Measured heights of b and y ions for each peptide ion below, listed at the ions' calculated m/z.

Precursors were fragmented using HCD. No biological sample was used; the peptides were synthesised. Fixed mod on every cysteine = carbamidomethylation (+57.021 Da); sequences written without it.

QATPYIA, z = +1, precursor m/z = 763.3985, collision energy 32
200.103[36] = b2; 203.139[18] = y2; 301.151[38] = b3
366.202[9] = y3; 463.255[100] = y4; 561.267[9] = b5
564.303[15] = y5

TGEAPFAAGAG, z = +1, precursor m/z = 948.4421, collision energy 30
275.135[6] = y4; 288.119[16] = b3; 346.172[14] = y5
359.156[31] = b4; 456.209[14] = b5; 493.241[6] = y6
590.293[100] = y7; 603.277[24] = b6; 661.330[9] = y8
674.314[45] = b7; 745.352[25] = b8; 802.373[14] = b9
873.410[8] = b10

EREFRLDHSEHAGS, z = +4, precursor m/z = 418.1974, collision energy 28
106.050[25] = y1; 163.071[17] = y2; 234.108[2] = y3
286.151[3] = b2; 294.125[4] = y6++; 359.685[3] = b5++
361.849[17] = b8+++; 362.654[3] = y7++; 371.167[5] = y4
390.860[3] = b9+++; 415.194[18] = b3; 419.199[16] = y11+++
433.874[6] = b10+++; 462.213[1] = y12+++; 473.741[70] = b7++
479.560[100] = b11+++; 500.210[3] = y5; 503.239[13] = b12+++
522.247[22] = b13+++; 542.270[12] = b8++; 585.786[8] = b9++
587.242[12] = y6; 628.294[1] = y11++; 650.307[66] = b10++
718.837[6] = b11++

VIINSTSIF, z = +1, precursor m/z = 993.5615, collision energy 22
213.160[9] = b2; 279.170[4] = y2; 326.244[9] = b3
366.202[5] = y3; 440.287[33] = b4; 527.319[45] = b5
554.282[15] = y5; 628.366[51] = b6; 668.325[38] = y6
715.398[100] = b7; 781.409[44] = y7; 828.483[98] = b8
894.493[2] = y8

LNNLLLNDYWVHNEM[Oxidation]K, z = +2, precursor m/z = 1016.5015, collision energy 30
147.113[11] = y1; 228.134[63] = b2; 294.148[5] = y2
342.177[100] = b3; 423.191[5] = y3; 455.261[53] = b4
537.234[21] = y4; 568.345[18] = b5; 674.293[55] = y5
681.429[3] = b6; 732.832[3] = y11++; 773.361[18] = y6
789.375[5] = y12++; 959.440[16] = y7; 1122.504[13] = y8
1237.531[11] = y9; 1351.574[34] = y10; 1464.658[37] = y11
1577.742[16] = y12

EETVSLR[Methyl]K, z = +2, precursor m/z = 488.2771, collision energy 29
147.113[4] = y1; 259.092[21] = b2; 259.176[2] = y4++
308.711[8] = y5++; 317.230[6] = y2; 359.235[30] = y6++
360.140[7] = b3; 423.756[10] = y7++; 430.314[11] = y3
517.346[100] = y4; 616.414[33] = y5; 717.462[61] = y6
829.441[4] = b7; 846.504[4] = y7

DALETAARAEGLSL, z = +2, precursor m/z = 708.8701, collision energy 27
132.102[11] = y1; 187.071[25] = b2; 219.134[100] = y2
300.155[40] = b3; 332.218[3] = y3; 389.239[5] = y4
414.714[1] = b8++; 429.198[18] = b4; 450.233[3] = b9++
514.754[3] = b10++; 518.282[3] = y5; 530.246[8] = b5
543.265[12] = b11++; 589.319[3] = y6; 599.807[4] = b12++
601.283[5] = b6; 615.838[2] = y12++; 643.323[6] = b13++
672.320[3] = b7; 745.420[13] = y7; 816.457[30] = y8
828.421[13] = b8; 887.495[28] = y9; 899.458[14] = b9
988.542[51] = y10; 1028.501[30] = b10; 1085.522[34] = b11
1117.585[34] = y11; 1198.606[52] = b12; 1230.669[3] = y12
1285.638[4] = b13

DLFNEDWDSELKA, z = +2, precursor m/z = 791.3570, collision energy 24
218.150[53] = y2; 229.118[72] = b2; 331.234[25] = y3
376.187[36] = b3; 460.277[10] = y4; 490.230[14] = b4
547.309[22] = y5; 603.767[7] = y10++; 619.272[26] = b5
662.336[30] = y6; 677.302[100] = y11++; 733.844[4] = y12++
734.299[10] = b6; 746.833[3] = b12++; 848.415[30] = y7
920.378[8] = b7; 963.442[57] = y8; 1035.405[6] = b8
1092.484[38] = y9; 1122.438[3] = b9; 1206.527[65] = y10
1251.480[6] = b10; 1353.596[22] = y11; 1364.564[9] = b11

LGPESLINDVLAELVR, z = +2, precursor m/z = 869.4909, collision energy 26
175.119[13] = y1; 274.187[9] = y2; 387.271[12] = y3
397.208[17] = b4; 484.240[12] = b5; 516.314[17] = y4
587.351[25] = y5; 597.324[33] = b6; 700.435[28] = y6
710.408[22] = b7; 784.438[83] = y14++; 799.504[19] = y7
812.949[16] = y15++; 824.451[5] = b8; 914.531[26] = y8
939.478[6] = b9; 1028.573[100] = y9; 1038.547[7] = b10
1141.658[84] = y10; 1151.631[5] = b11; 1222.668[3] = b12
1254.742[27] = y11; 1341.774[28] = y12; 1351.710[2] = b13
1470.816[6] = y13

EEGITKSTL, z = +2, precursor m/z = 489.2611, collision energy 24
132.102[20] = y1; 233.150[7] = y2; 259.092[17] = b2
316.114[5] = b3; 320.182[2] = y3; 331.708[2] = y6++
360.219[4] = y7++; 429.198[3] = b4; 448.277[15] = y4
549.324[100] = y5; 662.408[5] = y6; 719.430[39] = y7
745.373[1] = b7; 846.420[3] = b8; 848.472[1] = y8

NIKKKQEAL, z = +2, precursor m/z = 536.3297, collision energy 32
132.102[24] = y1; 203.139[15] = y2; 228.134[20] = b2
422.766[21] = y7++; 435.264[16] = b7++; 460.240[7] = y4
470.782[74] = b8++; 479.308[19] = y8++; 588.335[29] = y5
716.430[53] = y6; 740.478[8] = b6; 844.525[100] = y7

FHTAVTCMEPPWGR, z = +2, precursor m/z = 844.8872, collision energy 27
175.119[9] = y1; 285.135[100] = b2; 386.182[11] = b3
457.219[12] = b4; 556.288[21] = b5; 612.325[62] = y5
741.368[12] = y6; 771.353[9] = y13++; 872.408[10] = y7
1032.439[24] = y8; 1077.449[32] = b9; 1133.487[65] = y9
1232.555[24] = y10; 1303.592[25] = y11; 1404.640[64] = y12

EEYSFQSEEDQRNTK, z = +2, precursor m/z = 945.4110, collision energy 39
147.113[8] = y1; 248.160[6] = y2; 259.092[79] = b2
362.203[10] = y3; 422.156[8] = b3; 509.188[3] = b4
646.363[100] = y5; 761.390[16] = y6; 890.433[24] = y7
1019.475[17] = y8; 1106.507[58] = y9; 1234.566[18] = y10
1381.634[15] = y11; 1468.666[12] = y12; 1631.730[2] = y13